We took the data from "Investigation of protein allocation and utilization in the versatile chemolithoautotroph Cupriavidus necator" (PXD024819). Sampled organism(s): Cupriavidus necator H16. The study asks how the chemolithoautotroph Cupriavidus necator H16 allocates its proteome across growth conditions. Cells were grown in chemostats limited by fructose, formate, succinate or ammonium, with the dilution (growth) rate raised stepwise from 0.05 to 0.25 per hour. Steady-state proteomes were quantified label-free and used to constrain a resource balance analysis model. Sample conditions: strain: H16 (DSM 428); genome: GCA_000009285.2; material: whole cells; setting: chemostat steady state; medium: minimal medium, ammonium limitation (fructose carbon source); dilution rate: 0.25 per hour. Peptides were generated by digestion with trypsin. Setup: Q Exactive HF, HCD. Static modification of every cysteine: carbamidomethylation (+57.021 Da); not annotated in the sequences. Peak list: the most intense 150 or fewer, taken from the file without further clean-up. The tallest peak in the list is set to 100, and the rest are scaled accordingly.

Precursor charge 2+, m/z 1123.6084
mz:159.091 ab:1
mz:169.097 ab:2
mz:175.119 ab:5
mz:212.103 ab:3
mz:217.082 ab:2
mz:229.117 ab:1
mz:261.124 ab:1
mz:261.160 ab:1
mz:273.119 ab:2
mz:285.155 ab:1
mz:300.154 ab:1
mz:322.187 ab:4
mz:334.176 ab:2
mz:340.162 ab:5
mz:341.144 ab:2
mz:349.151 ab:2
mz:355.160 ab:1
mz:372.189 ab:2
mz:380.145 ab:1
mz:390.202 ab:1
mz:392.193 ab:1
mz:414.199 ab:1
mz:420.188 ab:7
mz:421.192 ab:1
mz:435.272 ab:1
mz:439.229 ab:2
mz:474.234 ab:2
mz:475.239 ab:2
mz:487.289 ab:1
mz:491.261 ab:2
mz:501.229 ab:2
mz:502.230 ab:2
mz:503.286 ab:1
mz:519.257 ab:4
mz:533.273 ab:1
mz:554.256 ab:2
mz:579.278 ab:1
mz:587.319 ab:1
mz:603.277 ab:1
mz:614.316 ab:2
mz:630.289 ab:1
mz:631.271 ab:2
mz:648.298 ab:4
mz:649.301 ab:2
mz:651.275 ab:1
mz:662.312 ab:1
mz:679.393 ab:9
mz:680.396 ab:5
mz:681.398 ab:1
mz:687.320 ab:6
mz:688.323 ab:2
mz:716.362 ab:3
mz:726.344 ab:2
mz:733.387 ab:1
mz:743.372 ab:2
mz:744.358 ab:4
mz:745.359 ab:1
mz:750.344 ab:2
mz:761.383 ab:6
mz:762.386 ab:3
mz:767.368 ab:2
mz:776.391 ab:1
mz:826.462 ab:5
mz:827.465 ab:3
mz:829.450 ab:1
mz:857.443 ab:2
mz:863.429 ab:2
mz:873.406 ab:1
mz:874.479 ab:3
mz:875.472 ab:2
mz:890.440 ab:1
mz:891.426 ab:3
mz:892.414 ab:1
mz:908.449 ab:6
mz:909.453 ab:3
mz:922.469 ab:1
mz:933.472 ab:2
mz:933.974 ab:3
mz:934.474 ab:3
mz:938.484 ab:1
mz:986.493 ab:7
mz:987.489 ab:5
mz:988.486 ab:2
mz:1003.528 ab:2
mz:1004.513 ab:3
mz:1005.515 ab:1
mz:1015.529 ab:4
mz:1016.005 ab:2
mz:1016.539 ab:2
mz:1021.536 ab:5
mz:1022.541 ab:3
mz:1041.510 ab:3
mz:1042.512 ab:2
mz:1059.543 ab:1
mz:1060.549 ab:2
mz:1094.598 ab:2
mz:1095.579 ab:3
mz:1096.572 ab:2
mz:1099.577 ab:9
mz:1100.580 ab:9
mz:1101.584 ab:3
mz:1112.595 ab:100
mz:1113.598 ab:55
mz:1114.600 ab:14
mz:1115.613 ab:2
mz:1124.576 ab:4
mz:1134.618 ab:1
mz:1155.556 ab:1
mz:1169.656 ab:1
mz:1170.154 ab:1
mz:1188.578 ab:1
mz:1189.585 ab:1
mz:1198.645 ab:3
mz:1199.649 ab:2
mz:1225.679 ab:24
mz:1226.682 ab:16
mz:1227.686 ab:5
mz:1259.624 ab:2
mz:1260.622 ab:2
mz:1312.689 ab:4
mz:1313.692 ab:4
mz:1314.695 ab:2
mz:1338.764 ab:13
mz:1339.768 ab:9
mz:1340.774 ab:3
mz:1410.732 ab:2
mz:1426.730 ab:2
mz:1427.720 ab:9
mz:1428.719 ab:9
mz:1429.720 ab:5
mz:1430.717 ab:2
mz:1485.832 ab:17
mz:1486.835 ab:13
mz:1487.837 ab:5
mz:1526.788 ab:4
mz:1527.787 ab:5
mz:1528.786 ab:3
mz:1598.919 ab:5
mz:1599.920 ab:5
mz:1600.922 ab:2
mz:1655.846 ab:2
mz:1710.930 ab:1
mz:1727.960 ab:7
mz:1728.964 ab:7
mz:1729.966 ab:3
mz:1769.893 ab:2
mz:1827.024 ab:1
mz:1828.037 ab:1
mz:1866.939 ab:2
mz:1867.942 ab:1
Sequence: FSNAVEIFILPPSLTALEER (very high, 99%)
Elemental formula: C104H164N24O31; Calculated mass: 2245.1994 Da; Precursor mass error: +1.3 ppm; Backbone bonds with an ion: 9 of 19; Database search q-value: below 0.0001; Species: Cupriavidus necator
Marked peaks:
1112.595: y10
1113.598: y10 13C
1225.679: y11
1485.832: y13
1226.682: y11 13C
1114.600: y10 13C2
1486.835: y13 13C
1338.764: y12
1339.768: y12 13C
1727.960: y15
1728.964: y15 13C
420.188: b4
908.449: b8
761.383: b7
1487.837: y13 13C2
1598.919: y14
1599.920: y14 13C
1021.536: b9
175.119: y1
1227.686: y11 13C2
648.298: b6
744.358: b7-NH3
519.257: b5
1729.966: y15 13C2
891.426: b8-NH3
1022.541: b9 13C
909.453: b8 13C
1004.513: b9-NH3
1340.774: y12 13C2
762.386: b7 13C
349.151: b3
631.271: b6-NH3
491.261: a5
273.119: internal-SNA
372.189: internal-SNAV
649.301: b6 13C
1600.922: y14 13C2
743.372: b7-H2O
1003.528: b9-H2O
1115.613: y10 13C3
392.193: a4
890.440: b8-H2O
1828.037: y16 13C
1005.515: b9-NH3 13C
1134.618: b10
745.359: b7-NH3 13C
630.289: b6-H2O
503.286: internal-EIFI
1827.024: y16
1710.930: y15-NH3
390.202: internal-EIF
261.160: internal-IF
229.117: internal-VE
733.387: a7
300.154: internal-AVE
285.155: internal-NAV
421.192: b4 13C
414.199: internal-NAVE